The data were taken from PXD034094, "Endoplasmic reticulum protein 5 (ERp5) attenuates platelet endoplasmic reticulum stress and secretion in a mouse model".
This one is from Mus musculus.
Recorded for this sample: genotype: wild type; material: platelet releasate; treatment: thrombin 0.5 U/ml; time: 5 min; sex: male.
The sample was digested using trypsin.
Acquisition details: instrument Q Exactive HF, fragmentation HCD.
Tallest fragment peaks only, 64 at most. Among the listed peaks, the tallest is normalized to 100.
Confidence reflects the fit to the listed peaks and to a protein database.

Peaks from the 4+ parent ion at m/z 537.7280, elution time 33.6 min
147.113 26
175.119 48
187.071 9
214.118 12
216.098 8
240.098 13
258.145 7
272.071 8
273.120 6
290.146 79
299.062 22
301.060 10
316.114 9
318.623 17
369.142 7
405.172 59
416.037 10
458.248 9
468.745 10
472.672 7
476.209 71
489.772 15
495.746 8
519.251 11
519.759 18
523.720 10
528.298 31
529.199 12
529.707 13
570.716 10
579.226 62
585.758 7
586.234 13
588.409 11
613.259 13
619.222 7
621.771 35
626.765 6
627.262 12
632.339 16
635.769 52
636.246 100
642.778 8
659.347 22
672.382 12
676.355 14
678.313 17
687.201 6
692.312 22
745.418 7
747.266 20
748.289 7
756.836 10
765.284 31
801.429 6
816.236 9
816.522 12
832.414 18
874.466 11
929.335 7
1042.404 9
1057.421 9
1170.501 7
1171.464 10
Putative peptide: VNKEC[Carbamidomethyl]C[Carbamidomethyl]H[Carbamidomethyl]GDLLEC[Carbamidomethyl]ADDR
Estimated confidence: possible
Other possibilities: VNK[Carbamidomethyl]EC[Carbamidomethyl]C[Carbamidomethyl]HGDLLEC[Carbamidomethyl]ADDR - unlikely; [Carbamidomethyl]-VNKEC[Carbamidomethyl]C[Carbamidomethyl]HGDLLEC[Carbamidomethyl]ADDR - unlikely; VNKE[Carbamidomethyl]C[Carbamidomethyl]C[Carbamidomethyl]HGDLLEC[Carbamidomethyl]ADDR - unlikely
Neutral mass: 2146.883 Da
Fragment assignments, assuming the first:
147.113 26 ?
175.119 48 y1
187.071 9 AD internal
214.118 12 b2
216.098 8 ?
240.098 13 ?
258.145 7 KE internal
272.071 8 ?
273.120 6 y2-NH3
290.146 79 y2
299.062 22 ?
301.060 10 ?
316.114 9 ?
318.623 17 y5++
369.142 7 ?
405.172 59 y3
416.037 10 ?
458.248 9 ?
468.745 10 ?
472.672 7 ?
476.209 71 y4
489.772 15 ?
495.746 8 ?
519.251 11 ?
519.759 18 ?
523.720 10 ?
528.298 31 ?
529.199 12 ?
529.707 13 ?
570.716 10 b9-NH3++
579.226 62 b9++
585.758 7 ?
586.234 13 ?
588.409 11 ?
613.259 13 ?
619.222 7 ?
621.771 35 ?
626.765 6 b10-H2O++
627.262 12 b10-NH3++
632.339 16 ?
635.769 52 b10++
636.246 100 y5
642.778 8 ?
659.347 22 ?
672.382 12 ?
676.355 14 ?
678.313 17 ?
687.201 6 ?
692.312 22 b11++
745.418 7 ?
747.266 20 y6-H2O
748.289 7 ?
756.836 10 b12++
765.284 31 y6
801.429 6 ?
816.236 9 ?
816.522 12 ?
832.414 18 ?
874.466 11 ?
929.335 7 ?
1042.404 9 ?
1057.421 9 ?
1170.501 7 ?
1171.464 10 ?